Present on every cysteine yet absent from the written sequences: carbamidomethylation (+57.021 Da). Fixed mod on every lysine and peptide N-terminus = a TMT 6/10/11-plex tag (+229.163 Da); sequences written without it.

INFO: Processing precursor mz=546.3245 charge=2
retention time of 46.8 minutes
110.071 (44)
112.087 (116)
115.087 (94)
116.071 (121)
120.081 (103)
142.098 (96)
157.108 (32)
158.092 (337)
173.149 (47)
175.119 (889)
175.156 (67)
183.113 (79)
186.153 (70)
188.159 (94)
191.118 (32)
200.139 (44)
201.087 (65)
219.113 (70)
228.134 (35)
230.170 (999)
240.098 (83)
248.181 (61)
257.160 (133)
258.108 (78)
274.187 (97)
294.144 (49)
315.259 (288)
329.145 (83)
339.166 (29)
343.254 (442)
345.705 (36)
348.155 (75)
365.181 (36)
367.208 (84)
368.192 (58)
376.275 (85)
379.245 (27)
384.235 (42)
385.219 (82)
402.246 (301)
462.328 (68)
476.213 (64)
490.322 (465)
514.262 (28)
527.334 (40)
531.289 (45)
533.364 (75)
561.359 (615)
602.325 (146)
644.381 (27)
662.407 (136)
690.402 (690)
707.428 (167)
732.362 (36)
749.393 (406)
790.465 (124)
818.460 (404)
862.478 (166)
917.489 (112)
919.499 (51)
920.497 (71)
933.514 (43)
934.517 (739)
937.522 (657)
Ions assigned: y1 175.12, y2 274.19, y3 402.25, y4 531.29, y5 602.33, y6 749.39, b1 343.25, b2 490.32, b3 561.36, b4 690.40, b5 818.46, y1-H2O 157.11, y1-NH3 158.09, y2-NH3 257.16, y3-H2O 384.24, y3-NH3 385.22, y4-NH3 514.26, y6-NH3 732.36, a1 315.26, a2 462.33, a3 533.36, a4 662.41, a5 790.47, int(FA-CO) 191.12, int(QV-CO) 200.14, int(AE) 201.09, int(FA) 219.11, int(QV) 228.13, int(EQ-H2O) 240.10, int(EQ) 258.11, int(AEQ) 329.15, int(FAE) 348.16, int(FAEQ) 476.21, R-NH3 immonium 112.09, F immonium 120.08, cleaved tag 230.17
Shortlist:
- LFAEQVR, probability 0.99
Modified residues: only the fixed ones | Elemental formula: C47[13C]4H83N12[15N]O13 | Calculated monoisotopic mass: 1090.6338 Da | Precursor error: +0.6 ppm | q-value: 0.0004 | Neutral mass: 1090.634 Da

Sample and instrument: Proteins were cut into peptides with trypsin.